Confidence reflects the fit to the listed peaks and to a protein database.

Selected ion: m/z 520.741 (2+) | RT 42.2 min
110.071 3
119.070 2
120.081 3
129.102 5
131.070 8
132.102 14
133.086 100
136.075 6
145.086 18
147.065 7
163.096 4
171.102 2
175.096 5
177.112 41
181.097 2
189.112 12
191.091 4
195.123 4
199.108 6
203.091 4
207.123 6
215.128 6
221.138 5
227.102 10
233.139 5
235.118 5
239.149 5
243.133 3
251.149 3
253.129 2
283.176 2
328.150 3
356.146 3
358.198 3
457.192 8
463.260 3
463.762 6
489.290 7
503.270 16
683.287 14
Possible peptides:
#1 TPEEPEPEL [90%]
Molecular formula: C45H69N9O19; Calculated monoisotopic mass: 1039.4710 Da; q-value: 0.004; Protein: Nucleolar protein 3 (NOL3, O60936); Position in protein: 149-157; Taxon: Homo sapiens; Order taken from the database: T1-P2, P5-E6, P7-E8
Ion assignments:
132.102	y1
181.097	b2-H2O
199.108	b2
243.133	y2-H2O
328.150	b3
358.198	y3
457.192	b4
683.287	b6

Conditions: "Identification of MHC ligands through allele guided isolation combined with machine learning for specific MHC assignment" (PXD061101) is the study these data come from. Derived from Homo sapiens. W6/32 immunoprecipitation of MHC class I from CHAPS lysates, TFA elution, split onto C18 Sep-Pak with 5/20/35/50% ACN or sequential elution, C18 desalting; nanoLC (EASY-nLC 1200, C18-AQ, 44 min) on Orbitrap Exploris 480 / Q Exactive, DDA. The sample: strain: LP-1; material: cell line MHC class I immunopeptides; extract: 35% acetonitrile C18 elution. Peptides analyzed as is, no protease digest. The spectra were recorded with HCD fragmentation.